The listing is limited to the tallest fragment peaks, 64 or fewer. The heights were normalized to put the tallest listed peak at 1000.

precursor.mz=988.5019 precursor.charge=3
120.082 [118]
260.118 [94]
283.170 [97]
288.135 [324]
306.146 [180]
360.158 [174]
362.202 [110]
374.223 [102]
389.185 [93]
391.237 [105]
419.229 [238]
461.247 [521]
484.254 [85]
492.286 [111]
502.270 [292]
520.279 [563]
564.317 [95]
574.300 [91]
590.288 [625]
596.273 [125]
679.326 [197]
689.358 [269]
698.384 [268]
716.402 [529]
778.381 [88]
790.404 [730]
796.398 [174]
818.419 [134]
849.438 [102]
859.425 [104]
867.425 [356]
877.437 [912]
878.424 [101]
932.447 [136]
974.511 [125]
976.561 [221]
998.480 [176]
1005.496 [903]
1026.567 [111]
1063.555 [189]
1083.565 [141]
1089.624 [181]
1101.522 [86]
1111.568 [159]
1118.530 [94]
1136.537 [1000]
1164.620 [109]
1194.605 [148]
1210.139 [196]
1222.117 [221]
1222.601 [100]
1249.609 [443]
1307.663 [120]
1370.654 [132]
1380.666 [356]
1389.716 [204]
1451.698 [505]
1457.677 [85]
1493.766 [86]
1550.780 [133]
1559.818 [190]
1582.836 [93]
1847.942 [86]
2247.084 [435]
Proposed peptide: ASFITPVPGGVGPMTVAMLMQSTVESAQR via the M+1 peak [0.90]
PTMs: none; Formula: C128H212N34O40S3; Calculated monoisotopic mass: 2961.4762 Da; Bond coverage: 18 of 28; Neutral mass: 2962.484 Da (M+1 peak)
Annotated peaks:
imm. F: 120.082
b3-H2O: 288.135
b3: 306.146
int(FIT): 362.202
y3: 374.223
a4: 391.237
b4: 419.229
y4: 461.247
a5: 492.286
b5-H2O: 502.270
b5: 520.279
y5: 590.288
y6: 689.358
b7-H2O: 698.384
b7: 716.402
y7: 790.404
y8-H2O: 859.425
y8: 877.437
y9: 1005.496
b11: 1026.567
b12: 1083.565
y10-H2O: 1118.530
y10: 1136.537
y24^2: 1222.117
y24^2+i: 1222.601
y11: 1249.609
y12: 1380.666
y13: 1451.698
b16-H2O: 1493.766
y14: 1550.780
b17: 1582.836
y22: 2247.084

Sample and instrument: The sample was digested using trypsin.